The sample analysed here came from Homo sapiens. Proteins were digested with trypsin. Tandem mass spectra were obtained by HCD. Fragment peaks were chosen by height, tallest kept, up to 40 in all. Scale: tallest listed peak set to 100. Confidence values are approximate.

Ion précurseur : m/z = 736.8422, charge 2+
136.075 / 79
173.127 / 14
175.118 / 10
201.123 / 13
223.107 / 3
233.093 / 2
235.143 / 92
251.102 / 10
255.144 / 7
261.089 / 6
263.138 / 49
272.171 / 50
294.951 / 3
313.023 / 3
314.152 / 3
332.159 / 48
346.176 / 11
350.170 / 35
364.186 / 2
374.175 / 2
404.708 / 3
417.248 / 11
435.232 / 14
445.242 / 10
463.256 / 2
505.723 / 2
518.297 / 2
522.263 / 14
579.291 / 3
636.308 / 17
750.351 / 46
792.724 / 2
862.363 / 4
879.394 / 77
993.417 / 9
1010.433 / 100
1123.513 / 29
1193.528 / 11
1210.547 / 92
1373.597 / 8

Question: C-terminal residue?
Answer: Arginine, i.e. R.

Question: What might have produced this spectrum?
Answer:
1) VYSLMENNSYPR (99%)

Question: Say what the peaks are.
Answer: 136.075 [Y immonium] | 173.127 [internal-SL-CO] | 175.118 [y1] | 201.123 [internal-SL] | 223.107 [internal-YS-CO] | 233.093 [internal-ME-CO] | 235.143 [a2] | 251.102 [internal-YS] | 255.144 [y2-NH3] | 261.089 [internal-ME] | 263.138 [b2] | 272.171 [y2] | 332.159 [b3-H2O] | 346.176 [internal-YSL-H2O] | 350.170 [b3] | 364.186 [internal-YSL] | 374.175 [internal-LME] | 435.232 [y3] | 445.242 [b4-H2O] | 463.256 [b4] | 505.723 [y8++] | 522.263 [y4] | 636.308 [y5] | 750.351 [y6] | 862.363 [y7-NH3] | 879.394 [y7] | 1010.433 [y8] | 1123.513 [y9] | 1193.528 [y10-NH3] | 1210.547 [y10]

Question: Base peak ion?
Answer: The ion observed at m/z 1010.433 is y8. It represents the last 8 residues (MENNSYPR), charge 1+.